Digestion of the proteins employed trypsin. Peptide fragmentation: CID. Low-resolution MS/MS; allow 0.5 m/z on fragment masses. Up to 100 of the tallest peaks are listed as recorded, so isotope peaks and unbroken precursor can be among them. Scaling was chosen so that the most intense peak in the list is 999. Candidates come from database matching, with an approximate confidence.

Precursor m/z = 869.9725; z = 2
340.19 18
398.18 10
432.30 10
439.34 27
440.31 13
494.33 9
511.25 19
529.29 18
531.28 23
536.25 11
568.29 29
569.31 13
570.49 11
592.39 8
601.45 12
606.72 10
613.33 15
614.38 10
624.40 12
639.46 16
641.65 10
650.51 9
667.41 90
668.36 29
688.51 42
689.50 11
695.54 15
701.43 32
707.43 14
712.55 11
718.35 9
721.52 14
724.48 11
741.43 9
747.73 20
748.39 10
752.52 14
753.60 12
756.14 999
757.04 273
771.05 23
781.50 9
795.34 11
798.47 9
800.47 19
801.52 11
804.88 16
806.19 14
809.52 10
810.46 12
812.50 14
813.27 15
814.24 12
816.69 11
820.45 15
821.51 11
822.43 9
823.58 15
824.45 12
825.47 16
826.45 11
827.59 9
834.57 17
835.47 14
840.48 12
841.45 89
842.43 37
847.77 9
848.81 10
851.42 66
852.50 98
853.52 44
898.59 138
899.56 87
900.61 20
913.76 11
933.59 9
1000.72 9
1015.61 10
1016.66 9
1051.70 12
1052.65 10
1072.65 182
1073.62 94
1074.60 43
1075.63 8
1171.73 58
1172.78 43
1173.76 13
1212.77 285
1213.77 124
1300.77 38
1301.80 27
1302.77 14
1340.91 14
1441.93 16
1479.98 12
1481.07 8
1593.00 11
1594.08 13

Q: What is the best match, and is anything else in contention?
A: DIPIEVC(pam)PISNQVLK, fairly confident

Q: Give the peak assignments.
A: 688.51 -> y6+ | 898.59 -> y8+ | 1072.65 -> y9+ | 1171.73 -> y10+ | 1300.77 -> y11+ | 756.14 -> y13++ | 439.34 -> b4+ | 568.29 -> b5+ | 667.41 -> b6+ | 841.45 -> b7+ | 569.31 -> b5+ iso1 | 668.36 -> b6+ iso1 | 689.50 -> y6+ iso1 | 842.43 -> b7+ iso1 | 899.56 -> y8+ iso1 | 1073.62 -> y9+ iso1 | 1172.78 -> y10+ iso1 | 1301.80 -> y11+ iso1

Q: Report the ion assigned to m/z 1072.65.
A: The peak at m/z 1072.65 comes from y9+, that is, the last 9 residues (CPISNQVLK), charge 1+.